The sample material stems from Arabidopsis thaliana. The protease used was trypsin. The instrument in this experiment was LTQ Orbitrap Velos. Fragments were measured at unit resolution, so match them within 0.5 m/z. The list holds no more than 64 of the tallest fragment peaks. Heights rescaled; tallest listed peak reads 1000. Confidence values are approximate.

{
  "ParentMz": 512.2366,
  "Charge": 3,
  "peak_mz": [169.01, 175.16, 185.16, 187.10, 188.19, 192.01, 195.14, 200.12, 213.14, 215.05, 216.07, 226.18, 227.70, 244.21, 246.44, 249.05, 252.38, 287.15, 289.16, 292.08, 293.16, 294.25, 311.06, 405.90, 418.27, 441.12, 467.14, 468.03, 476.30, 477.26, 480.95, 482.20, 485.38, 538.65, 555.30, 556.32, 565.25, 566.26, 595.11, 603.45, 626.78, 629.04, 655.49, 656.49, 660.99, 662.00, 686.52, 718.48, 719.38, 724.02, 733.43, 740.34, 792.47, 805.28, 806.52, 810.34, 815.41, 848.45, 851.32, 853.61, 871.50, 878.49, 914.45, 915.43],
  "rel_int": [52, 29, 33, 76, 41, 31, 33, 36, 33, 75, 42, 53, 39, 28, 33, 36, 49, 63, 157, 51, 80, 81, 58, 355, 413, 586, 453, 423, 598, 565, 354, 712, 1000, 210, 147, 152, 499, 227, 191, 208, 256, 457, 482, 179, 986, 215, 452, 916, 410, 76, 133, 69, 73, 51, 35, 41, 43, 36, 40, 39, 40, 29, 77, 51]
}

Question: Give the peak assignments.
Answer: 175.16 -> y1 +R; 289.16 -> y2 +N; 418.27 -> y3 +E; 565.25 -> y4 +F; 792.47 -> y6 +KV; 538.65 -> y8²⁺ +HM(ox); 603.45 -> y9²⁺ +E; 660.99 -> y10²⁺ +D; 718.48 -> y11²⁺ +D; 215.05 -> b2 +VD; 871.50 -> b7; 187.10 -> a2; 441.12 -> y10³⁺ or b4-H2O; 566.26 -> y4+i

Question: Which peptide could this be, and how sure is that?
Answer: VDDEHM(ox)KVFENR, probability 0.98

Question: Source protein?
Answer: Pre-mRNA-processing-splicing factor 8A (PRP8A, Q9SSD2), residues 1256 to 1267 (other genes whose proteins hold it: 2).